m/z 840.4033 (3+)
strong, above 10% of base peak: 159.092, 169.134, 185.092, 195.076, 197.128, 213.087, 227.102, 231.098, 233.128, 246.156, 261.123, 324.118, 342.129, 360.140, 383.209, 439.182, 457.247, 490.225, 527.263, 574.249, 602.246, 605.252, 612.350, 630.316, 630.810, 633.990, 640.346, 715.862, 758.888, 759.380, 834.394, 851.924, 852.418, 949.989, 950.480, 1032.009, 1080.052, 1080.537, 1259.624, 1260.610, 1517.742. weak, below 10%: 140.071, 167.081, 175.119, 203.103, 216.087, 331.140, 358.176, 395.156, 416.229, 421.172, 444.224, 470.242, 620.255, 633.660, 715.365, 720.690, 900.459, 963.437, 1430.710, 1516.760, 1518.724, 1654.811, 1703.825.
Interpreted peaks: 175.12 y1, 246.16 y2, 490.23 y4, 605.25 y5, 834.39 y7, 963.44 y8, 1260.61 y11, 630.81 y11++, 1430.71 y13, 715.86 y13++, 1517.74 y14, 759.38 y14++, 1703.83 y15, 852.42 y15++, 950.48 y17++, 1032.01 y18++, 1080.54 y19++, 720.69 y19+++, 231.10 b2, 360.14 b3, 620.26 b5, 358.18 y6-H2O++, 213.09 b2-H2O, 342.13 b3-H2O, 439.18 b4-H2O, 602.25 b5-H2O, 203.10 a2, 167.08 int(PS-H2O), 169.13 int(PV-CO), 185.09 int(PS), 197.13 int(PV), 227.10 int(EP), 233.13 int(PY-CO), 261.12 int(PY), 331.14 int(WSG), 383.21 int(PVW), 444.22 int(WSGL), 457.25 int(PYPV), 470.24 int(PVWS), 527.26 int(PVWSG), 640.35 int(PVWSGL), 159.09 W immonium
Sequence: ETEPYPVWSGLPSLQ[Deamidated]TKDEDAR, near certain
Modifications: deamidation on Q15
Theoretical neutral mass: 2518.1864 Da
Error: +0.7 ppm
Bond coverage: 14 of 21
Observed mass: 2518.188 Da
Order not shown by the fragments: E1-T2, P6-V7, G10-L11, P12-L14, T16-K17, E19-D20

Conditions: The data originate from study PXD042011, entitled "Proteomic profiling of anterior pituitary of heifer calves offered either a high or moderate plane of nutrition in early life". The origin of the sample is Bos taurus. The sample: material: anterior pituitary; treatment: high plane of nutrition; time: 21 weeks of age. Enzyme: trypsin. Fragmentation by HCD; spectra measured on Q Exactive HF.